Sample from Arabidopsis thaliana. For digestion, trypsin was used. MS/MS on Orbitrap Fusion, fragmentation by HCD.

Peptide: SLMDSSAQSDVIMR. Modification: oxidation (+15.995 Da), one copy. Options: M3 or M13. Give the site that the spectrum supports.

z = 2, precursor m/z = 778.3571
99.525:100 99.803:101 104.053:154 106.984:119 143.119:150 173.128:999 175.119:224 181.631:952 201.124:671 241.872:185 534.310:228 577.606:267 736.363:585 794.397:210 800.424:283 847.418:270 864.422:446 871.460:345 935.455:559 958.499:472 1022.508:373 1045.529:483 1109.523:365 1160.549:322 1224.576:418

On the basis of y6 at 736.363, y7 at 864.422 and y8 at 935.455, the site that fits is M13, not M3. The modification lies on M13, hence SLMDSSAQSDVIM[Oxidation]R.

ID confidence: 99%
Ion assignments: 175.119 [y1], 534.310 [y4], 736.363 [y6], 864.422 [y7], 935.455 [y8], 1022.508 [y9], 1109.523 [y10], 201.124 [b2], 800.424 [y7-CH4SO], 871.460 [y8-CH4SO], 958.499 [y9-CH4SO], 1045.529 [y10-CH4SO], 1160.549 [y11-CH4SO], 173.128 [a2], 104.053 [Imm-M]